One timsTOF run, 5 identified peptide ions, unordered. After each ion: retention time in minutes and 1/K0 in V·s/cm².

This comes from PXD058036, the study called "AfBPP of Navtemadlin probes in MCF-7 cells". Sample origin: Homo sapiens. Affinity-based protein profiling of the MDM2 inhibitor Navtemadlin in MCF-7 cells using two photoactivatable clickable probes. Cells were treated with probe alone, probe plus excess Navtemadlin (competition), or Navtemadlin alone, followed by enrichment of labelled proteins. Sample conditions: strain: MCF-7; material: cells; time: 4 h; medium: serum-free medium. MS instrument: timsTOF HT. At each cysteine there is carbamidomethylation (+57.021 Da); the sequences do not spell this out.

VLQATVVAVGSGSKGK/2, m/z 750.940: 7.6 min, 1/K0 1.088
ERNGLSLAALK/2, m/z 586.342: 9.5 min, 1/K0 0.876
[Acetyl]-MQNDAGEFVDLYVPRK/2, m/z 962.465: 16.8 min, 1/K0 1.164
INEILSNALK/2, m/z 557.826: 11.9 min, 1/K0 0.881
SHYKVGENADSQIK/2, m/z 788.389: 4.2 min, 1/K0 1.015